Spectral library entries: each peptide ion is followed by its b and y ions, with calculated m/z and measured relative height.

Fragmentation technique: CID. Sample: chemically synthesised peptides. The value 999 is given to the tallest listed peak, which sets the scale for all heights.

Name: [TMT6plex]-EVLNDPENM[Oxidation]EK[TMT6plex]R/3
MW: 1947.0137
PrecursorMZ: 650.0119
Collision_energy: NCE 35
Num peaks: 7
266.6920 20 y2²⁺
461.7525 50 y5²⁺
574.8002 999 y7²⁺
795.4114 10 y11²⁺
800.4351 569 b5
897.4879 20 b6
1026.5305 20 b7

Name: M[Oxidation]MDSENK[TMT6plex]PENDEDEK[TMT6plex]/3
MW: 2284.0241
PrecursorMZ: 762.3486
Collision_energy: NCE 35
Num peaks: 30
279.0832 40 b2
376.2757 180 y1
394.1101 90 b3
481.1421 50 b4
505.3183 210 y2
541.2464 490 b7²⁺
554.2538 10 y7²⁺
589.7728 20 b8²⁺
602.7802 999 y8²⁺
610.1848 50 b5
620.3453 190 y3
654.2941 110 b9²⁺
711.3156 140 b10²⁺
724.2277 120 b6
749.3879 140 y4
781.4091 310 y9²⁺
833.3503 90 b12²⁺
838.4306 410 y10²⁺
864.4148 130 y5
890.8638 100 b13²⁺
902.9519 200 y11²⁺
946.4679 390 y12²⁺
955.3851 80 b14²⁺
978.4578 130 y6
1003.9814 410 y13²⁺
1069.5016 40 y14²⁺
1081.4856 300 b7
1107.5004 30 y7
1204.5531 549 y8
1307.5809 10 b9

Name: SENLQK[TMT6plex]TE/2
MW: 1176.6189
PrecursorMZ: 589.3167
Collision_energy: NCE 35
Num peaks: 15
217.0819 72 b2
249.1081 385 y2
331.1248 265 b3
367.7159 12 y4²⁺
444.2089 433 b4
465.2663 554 b6²⁺
481.2794 614 y6²⁺
515.7902 999 b7²⁺
545.8007 120 y7²⁺
572.2675 590 b5
606.3660 975 y3
734.4246 987 y4
847.5087 229 y5
929.5254 662 b6
961.5516 120 y6

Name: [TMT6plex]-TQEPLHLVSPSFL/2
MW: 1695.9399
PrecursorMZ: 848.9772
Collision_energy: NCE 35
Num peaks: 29
279.1703 23 y2
366.2024 34 y3
459.2765 23 b2
463.2551 276 y4
468.2610 264 b6²⁺
524.8030 264 b7²⁺
550.2871 207 y5
555.3213 11 y10²⁺
574.3373 218 b8²⁺
588.3190 230 b3
617.8533 356 b9²⁺
619.8426 34 y11²⁺
649.3555 69 y6
666.3797 80 b10²⁺
683.8719 57 y12²⁺
685.3718 69 b4
709.8957 287 b11²⁺
762.4396 115 y7
783.4299 999 b12²⁺
798.4559 425 b5
899.4985 103 y8
935.5148 184 b6
1012.5826 23 y9
1048.5989 264 b7
1109.6354 57 y10
1147.6672 539 b8
1234.6993 253 b9
1238.6780 11 y11
1418.7841 11 b11

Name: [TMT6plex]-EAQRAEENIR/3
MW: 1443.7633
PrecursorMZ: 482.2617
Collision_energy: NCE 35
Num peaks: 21
175.1190 120 y1
288.2030 50 y2
357.7084 180 b4²⁺
359.2128 100 b1
366.1878 20 y6²⁺
393.2270 50 b5²⁺
402.2459 180 y3
430.2499 170 b2
444.2383 90 y7²⁺
457.7483 290 b6²⁺
508.2676 100 y8²⁺
522.2696 230 b7²⁺
531.2885 230 y4
543.7861 280 y9²⁺
558.3085 100 b3
579.2911 999 b8²⁺
635.8331 320 b9²⁺
660.3311 170 y5
714.4096 20 b4
731.3682 200 y6
1157.5748 10 b8

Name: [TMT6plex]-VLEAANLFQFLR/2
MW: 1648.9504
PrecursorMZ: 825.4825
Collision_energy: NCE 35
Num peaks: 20
288.2030 20 y2
329.2386 470 b1
435.2714 60 y3
442.3227 320 b2
563.3300 100 y4
571.3653 679 b3
642.4024 370 b4
710.3984 170 y5
713.4395 270 b5
827.4824 100 b6
937.5254 230 y7
940.5665 410 b7
1008.5625 350 y8
1079.5996 769 y9
1087.6349 220 b8
1208.6422 529 y10
1215.6935 180 b9
1321.7263 999 y11
1362.7620 100 b10
1475.8459 150 b11

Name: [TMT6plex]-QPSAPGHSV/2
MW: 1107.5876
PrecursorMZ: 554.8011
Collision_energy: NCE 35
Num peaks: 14
205.1183 10 y2
248.6293 30 y5²⁺
342.1772 40 y3
358.2288 90 b1
399.1987 10 y4
452.7455 529 b7²⁺
496.2514 999 y5
542.3136 60 b3
567.2885 20 y6
613.3507 539 b4
710.4034 10 b5
751.3734 70 y8
767.4249 150 b6
904.4838 30 b7

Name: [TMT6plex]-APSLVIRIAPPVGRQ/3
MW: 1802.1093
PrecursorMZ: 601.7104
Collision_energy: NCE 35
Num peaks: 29
230.1373 140 y4²⁺
278.6637 20 y5²⁺
301.2073 160 b1
327.1901 50 y6²⁺
360.1990 30 y3
398.2601 10 b2
459.2674 30 y4
483.8185 440 b7²⁺
485.2921 60 b3
497.3012 30 y9²⁺
540.3605 150 b8²⁺
553.8433 360 y10²⁺
556.3202 100 y5
575.8791 579 b9²⁺
624.4055 60 b10²⁺
653.3729 500 y6
659.9195 30 y12²⁺
672.9319 70 b11²⁺
697.4446 320 b5
703.4355 30 y13²⁺
722.4661 290 b12²⁺
724.4100 210 y7
750.9768 170 b13²⁺
751.9619 999 y14²⁺
810.5287 70 b6
829.0273 500 b14²⁺
837.4941 290 y8
993.5952 20 y9
1150.7510 20 b9

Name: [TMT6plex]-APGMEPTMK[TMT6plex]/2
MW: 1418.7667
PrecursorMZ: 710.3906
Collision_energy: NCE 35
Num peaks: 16
301.2073 350 b1
353.2120 10 y4²⁺
376.2757 250 y1
455.2816 30 b3
507.3162 100 y2
560.2906 280 y8²⁺
586.3220 120 b4
608.3639 50 y3
705.4167 310 y4
715.3646 40 b5
834.4592 90 y5
913.4651 20 b7
965.4998 60 y6
1022.5212 60 y7
1044.5056 150 b8
1119.5740 999 y8

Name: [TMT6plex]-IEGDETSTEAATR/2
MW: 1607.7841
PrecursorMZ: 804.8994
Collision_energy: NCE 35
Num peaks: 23
276.1666 10 y2
343.2543 240 b1
347.2037 20 y3
418.2408 360 y4
472.2969 400 b2
529.3184 80 b3
547.2834 90 y5
644.3453 999 b4
648.3311 60 y6
735.3632 100 y7
773.3879 440 b5
836.4108 300 y8
874.4355 160 b6
961.4676 100 b7
965.4534 859 y9
1062.5153 90 b8
1080.4803 70 y10
1137.5018 480 y11
1191.5579 300 b9
1262.5950 140 b10
1266.5444 420 y12
1333.6321 110 b11
1434.6798 100 b12

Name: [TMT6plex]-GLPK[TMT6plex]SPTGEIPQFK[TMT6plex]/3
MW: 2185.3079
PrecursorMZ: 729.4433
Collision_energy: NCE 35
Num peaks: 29
287.1917 30 b1
374.7314 50 y4²⁺
376.2757 110 y1
400.2757 90 b2
427.7968 20 b4²⁺
471.3128 70 b5²⁺
523.3442 120 y2
524.3054 20 y7²⁺
570.3631 90 b7²⁺
574.8293 20 y8²⁺
598.8738 60 b8²⁺
651.4027 70 y3
663.3951 999 b9²⁺
719.9371 509 b10²⁺
748.4555 619 y4
768.4635 40 b11²⁺
832.4928 70 b12²⁺
845.5006 20 y11²⁺
854.5864 20 b4
861.5396 90 y5
894.0270 230 y12²⁺
906.0270 50 b13²⁺
941.6184 30 b5
950.5690 40 y13²⁺
990.5822 10 y6
1047.6036 30 y7
1245.7041 20 y9
1325.7830 30 b9
1438.8669 50 b10

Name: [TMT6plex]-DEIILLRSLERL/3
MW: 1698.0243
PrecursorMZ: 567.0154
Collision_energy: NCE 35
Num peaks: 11
288.2030 222 y2
474.2397 111 b2
541.8422 111 b7²⁺
587.3238 333 b3
613.4032 444 y10²⁺
617.3617 333 y5
641.9003 222 b9²⁺
677.9245 222 y11²⁺
700.4079 444 b4
706.4215 999 b10²⁺
813.4919 222 b5